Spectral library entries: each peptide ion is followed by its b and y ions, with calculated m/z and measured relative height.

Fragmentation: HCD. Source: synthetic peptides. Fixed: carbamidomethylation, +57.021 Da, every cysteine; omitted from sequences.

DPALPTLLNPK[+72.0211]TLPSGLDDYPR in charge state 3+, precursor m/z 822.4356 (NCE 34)
175.12, 25% "y1"
213.09, 20% "b2"
272.17, 8% "y2"
284.12, 44% "b3"
397.21, 16% "b4"
435.24, 25% "y3"
510.24, 11% "y9++"
550.26, 17% "y4"
665.29, 5% "y5"
778.37, 5% "y6"
821.48, 13% "b8"
835.39, 10% "y7"
922.43, 16% "y8"
935.52, 8% "b9"
1019.48, 100% "y9"
1132.56, 9% "y10"
1233.61, 19% "y11"
1530.78, 7% "y13"

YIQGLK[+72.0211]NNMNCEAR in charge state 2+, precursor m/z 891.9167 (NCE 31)
175.12, 100% "y1"
246.16, 25% "y2"
277.15, 51% "b2"
375.20, 27% "y3"
405.21, 40% "b3"
447.68, 2% "y7++"
462.23, 32% "b4"
535.23, 3% "y4"
575.32, 15% "b5"
661.30, 12% "y10++"
1378.62, 5% "y11"
1537.68, 2% "b12"

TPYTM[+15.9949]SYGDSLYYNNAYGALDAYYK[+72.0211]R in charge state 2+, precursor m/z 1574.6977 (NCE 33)
175.12, 33% "y1"
199.11, 11% "b2"
362.17, 28% "b3"
375.24, 20% "y2"
463.22, 21% "b4"
538.30, 26% "y3"
610.25, 12% "b5"
697.29, 6% "b6"
701.36, 26% "y4"
772.40, 100% "y5"
887.43, 41% "y6"
1000.51, 19% "y7"
1032.40, 12% "b9"
1071.55, 14% "y8"
1128.57, 68% "y9"
1291.63, 42% "y10"
1362.67, 22% "y11"
1476.71, 16% "y12"
1590.75, 25% "y13"
1753.82, 18% "y14"
1916.88, 21% "y15"

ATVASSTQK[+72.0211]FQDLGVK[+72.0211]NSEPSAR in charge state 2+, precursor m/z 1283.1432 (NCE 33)
173.09, 8% "b2"
175.12, 16% "y1"
272.16, 7% "b3"
333.19, 5% "y3"
343.20, 10% "b4"
430.24, 100% "y4"
559.28, 14% "y5"
646.32, 17% "y6"
746.37, 5% "b8"
760.36, 29% "y7"
946.48, 9% "b9"
960.47, 51% "y8"
960.49, 51% "b17++"
1059.54, 10% "y9"
1116.56, 59% "y10"
1229.65, 32% "y11"
1344.68, 42% "y12"
1472.73, 26% "y13"
1619.80, 26% "y14"
1819.92, 17% "y15"

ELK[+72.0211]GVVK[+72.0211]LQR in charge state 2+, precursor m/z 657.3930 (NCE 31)
175.12, 32% "y1"
243.13, 14% "b2"
303.18, 16% "y2"
358.23, 6% "y5++"
416.26, 17% "y3"
443.25, 20% "b3"
500.27, 9% "b4"
536.33, 17% "y8++"
592.87, 2% "y9++"
599.34, 5% "b5"
616.38, 37% "y4"
698.41, 2% "b6"
715.45, 75% "y5"
814.51, 15% "y6"
871.54, 100% "y7"
898.52, 1% "b7"
1011.61, 1% "b8"
1071.65, 20% "y8"

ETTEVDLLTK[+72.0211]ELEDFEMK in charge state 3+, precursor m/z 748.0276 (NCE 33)
147.11, 57% "y1"
231.10, 48% "b2"
278.15, 40% "y2"
407.20, 21% "y3"
461.19, 15% "b4"
554.26, 52% "y4"
669.29, 51% "y5"
675.28, 22% "b6"
788.37, 23% "b7"
798.33, 86% "y6"
911.42, 91% "y7"
1040.46, 100% "y8"
1240.58, 44% "y9"
1341.62, 49% "y10"
1454.71, 14% "y11"

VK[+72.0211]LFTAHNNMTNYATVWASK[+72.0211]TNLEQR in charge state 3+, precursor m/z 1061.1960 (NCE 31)
175.12, 33% "y1"
300.19, 39% "b2"
303.18, 44% "y2"
413.28, 28% "b3"
432.22, 52% "y3"
480.76, 2% "y7++"
545.30, 18% "y4"
549.29, 13% "b9++"
559.79, 3% "y9++"
560.34, 8% "b4"
614.81, 6% "b10++"
652.83, 14% "y10++"
659.35, 30% "y5"
665.33, 7% "b11++"
722.36, 29% "b12++"
732.43, 3% "b6"
760.39, 76% "y6"
803.89, 29% "b13++"
839.41, 2% "b14++"
869.49, 3% "b7"
889.93, 25% "b15++"
939.46, 2% "b16++"
960.51, 21% "y7"
977.49, 17% "y16++"
1047.54, 73% "y8"
1068.02, 4% "b18++"
1097.57, 2% "b9"
1118.58, 76% "y9"
1228.61, 16% "b10"
1261.10, 5% "y21++"
1304.66, 100% "y10"
1329.66, 5% "b11"
1375.68, 2% "b23++"
1403.73, 17% "y11"
1441.70, 1% "y24++"
1443.70, 17% "b12"
1504.78, 17% "y12"
1575.81, 9% "y13"
1606.77, 1% "b13"
1877.92, 12% "b16"

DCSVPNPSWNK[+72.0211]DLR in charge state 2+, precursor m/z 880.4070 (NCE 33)
175.12, 22% "y1"
288.20, 100% "y2"
403.23, 5% "y3"
544.28, 9% "y8++"
603.35, 3% "y4"
649.83, 3% "y10++"
717.39, 6% "y5"
903.47, 4% "y6"
990.50, 5% "y7"
1087.55, 31% "y8"
1201.60, 5% "y9"
1298.65, 84% "y10"
1484.75, 1% "y12"

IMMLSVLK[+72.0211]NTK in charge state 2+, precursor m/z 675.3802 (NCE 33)
147.11, 11% "y1"
245.13, 100% "b2"
248.16, 4% "y2"
362.20, 25% "y3"
376.17, 27% "b3"
562.32, 38% "y4"
675.40, 50% "y5"
774.47, 21% "y6"
861.50, 87% "y7"
974.59, 43% "y8"
1105.63, 52% "y9"
1236.67, 9% "y10"

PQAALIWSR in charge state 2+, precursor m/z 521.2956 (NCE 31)
175.12, 49% "y1"
226.12, 53% "b2"
262.15, 11% "y2"
297.16, 16% "b3"
368.19, 5% "b4"
373.22, 1% "y6++"
448.23, 20% "y3"
481.28, 5% "b5"
561.31, 16% "y4"
674.40, 12% "y5"
745.44, 29% "y6"
780.44, 2% "b7"
816.47, 100% "y7"
944.53, 34% "y8"

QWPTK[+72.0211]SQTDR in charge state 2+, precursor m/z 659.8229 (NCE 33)
175.12, 13% "y1"
290.15, 1% "y2"
315.15, 5% "b2"
391.19, 3% "y3"
403.70, 1% "y6++"
454.23, 2% "y7++"
502.75, 27% "y8++"
519.25, 3% "y4"
595.79, 1% "y9++"
606.28, 17% "y5"
806.40, 12% "y6"
907.45, 14% "y7"
1004.50, 100% "y8"
1190.58, 1% "y9"